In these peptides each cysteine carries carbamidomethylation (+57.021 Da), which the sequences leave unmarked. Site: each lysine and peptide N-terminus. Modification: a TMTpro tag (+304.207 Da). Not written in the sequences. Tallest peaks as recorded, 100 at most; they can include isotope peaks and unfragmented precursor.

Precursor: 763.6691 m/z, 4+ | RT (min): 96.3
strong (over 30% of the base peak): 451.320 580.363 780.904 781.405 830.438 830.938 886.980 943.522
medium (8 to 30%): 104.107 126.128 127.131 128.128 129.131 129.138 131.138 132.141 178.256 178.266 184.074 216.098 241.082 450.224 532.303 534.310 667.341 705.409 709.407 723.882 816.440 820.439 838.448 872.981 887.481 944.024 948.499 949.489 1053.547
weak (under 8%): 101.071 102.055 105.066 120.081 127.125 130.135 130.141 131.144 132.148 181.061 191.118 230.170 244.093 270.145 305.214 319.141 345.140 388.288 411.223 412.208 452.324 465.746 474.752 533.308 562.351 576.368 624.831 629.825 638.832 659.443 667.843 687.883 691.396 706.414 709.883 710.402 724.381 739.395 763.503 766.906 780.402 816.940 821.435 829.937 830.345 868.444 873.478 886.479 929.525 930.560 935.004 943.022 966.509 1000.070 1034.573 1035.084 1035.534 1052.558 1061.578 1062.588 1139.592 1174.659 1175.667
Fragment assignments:
101.071  Q immonium
102.055  E immonium
126.128  tag reporter
127.125  tag reporter
127.131  tag reporter
128.128  tag reporter
129.131  tag reporter
129.138  tag reporter
130.135  tag reporter
130.141  tag reporter
131.138  tag reporter
131.144  tag reporter
132.141  tag reporter
132.148  tag reporter
216.098  internal-SQ
305.214  whole tag
345.140  internal-SQE
451.320  y1
452.324  y1 13C
474.752  y5-H2O(2+)
562.351  y2-H2O
580.363  y2
629.825  b9-H2O(2+)
638.832  b9(2+)
667.341  b10(2+)
667.843  b10(2+) 13C
691.396  y3-H2O
709.407  y3
723.882  b11(2+)
724.381  b11(2+) 13C
739.395  b4
780.904  b12(2+)
781.405  b12(2+) 13C
820.439  y4-H2O
821.435  y4-H2O 13C
830.438  b13(2+)
830.938  b13(2+) 13C
838.448  y4
868.444  b5
886.980  b14(2+)
887.481  b14(2+) 13C
935.004  b15-NH3(2+)
943.522  b15(2+)
944.024  b15(2+) 13C
948.499  y5-H2O
949.489  y5-NH3
966.509  y5
1000.070  b16(2+)
1034.573  b17-H2O(2+)
1035.534  y6-H2O
1052.558  b7
1053.547  y6
1139.592  b8
ID: AYAEELASHGLNVILISQEEEK (99%)
Modified residues: only the fixed ones; Elemental formula: C123[13C]14H221N29[15N]4O44; Mass error: +1.7 ppm; Explained intensity: 74%; Bonds covered: 17 of 21; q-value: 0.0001; Measured neutral mass: 3050.647 Da

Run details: Source organism: Mus musculus. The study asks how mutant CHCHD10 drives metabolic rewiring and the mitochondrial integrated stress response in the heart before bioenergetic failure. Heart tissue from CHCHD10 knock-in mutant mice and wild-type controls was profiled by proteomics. Conditions of this sample: material: heart. The digest was prepared with trypsin. For these measurements the instrument was Orbitrap Fusion Lumos and fragmentation was done by HCD.